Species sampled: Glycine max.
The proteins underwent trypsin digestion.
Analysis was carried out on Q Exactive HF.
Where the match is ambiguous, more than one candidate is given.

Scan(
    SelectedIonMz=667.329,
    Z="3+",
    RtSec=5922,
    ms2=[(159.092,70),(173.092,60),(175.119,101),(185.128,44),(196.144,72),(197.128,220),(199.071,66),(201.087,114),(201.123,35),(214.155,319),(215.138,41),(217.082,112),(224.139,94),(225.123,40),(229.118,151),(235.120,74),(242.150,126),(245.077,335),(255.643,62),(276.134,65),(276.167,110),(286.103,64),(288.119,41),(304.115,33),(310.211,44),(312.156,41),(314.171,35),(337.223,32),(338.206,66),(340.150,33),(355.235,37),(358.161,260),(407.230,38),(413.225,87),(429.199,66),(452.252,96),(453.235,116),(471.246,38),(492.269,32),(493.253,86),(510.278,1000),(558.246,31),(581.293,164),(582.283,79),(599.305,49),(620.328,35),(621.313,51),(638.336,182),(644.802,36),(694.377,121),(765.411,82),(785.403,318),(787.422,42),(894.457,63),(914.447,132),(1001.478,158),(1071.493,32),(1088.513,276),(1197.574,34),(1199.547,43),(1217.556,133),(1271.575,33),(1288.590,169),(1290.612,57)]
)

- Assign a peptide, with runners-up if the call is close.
  1) QLIDEIAESSEFQPHTR: near certain

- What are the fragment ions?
  * 173.092 = int. AE-CO
* 175.119 = y_1
* 185.128 = int. IA
* 199.071 = int. ES-H2O
* 201.087 = int. AE
* 201.123 = int. ID-CO
* 214.155 = a_2
* 217.082 = int. ES
* 224.139 = b_2-H2O
* 225.123 = b_2-NH3
* 229.118 = int. ID
* 235.120 = int. PH
* 242.150 = b_2
* 245.077 = int. DE
* 255.643 = y_4²⁺
* 276.134 = int. FQ
* 276.167 = y_2
* 286.103 = int. ESS-H2O
* 288.119 = int. AES
* 304.115 = int. ESS
* 314.171 = int. EIA
* 337.223 = b_3-H2O
* 338.206 = b_3-NH3
* 340.150 = int. IDE-H2O
* 355.235 = b_3
* 358.161 = int. IDE
* 413.225 = y_3
* 429.199 = int. DEIA
* 452.252 = b_4-H2O
* 453.235 = b_4-NH3
* 471.246 = int. LIDE
* 492.269 = y_4-H2O
* 493.253 = y_4-NH3
* 510.278 = y_4
* 581.293 = b_5-H2O
* 599.305 = b_5
* 620.328 = y_5-H2O
* 621.313 = y_5-NH3
* 638.336 = y_5
* 644.802 = y_11²⁺
* 694.377 = b_6-H2O
* 765.411 = b_7-H2O
* 785.403 = y_6
* 894.457 = b_8-H2O
* 914.447 = y_7
* 1001.478 = y_8
* 1071.493 = y_9-NH3
* 1088.513 = y_9
* 1197.574 = b_11-H2O
* 1199.547 = y_10-H2O
* 1217.556 = y_10
* 1271.575 = y_11-NH3
* 1288.590 = y_11

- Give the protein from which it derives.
  ATP synthase delta chain, chloroplastic (LOC100819224, I1MUQ0), residues 125 to 141.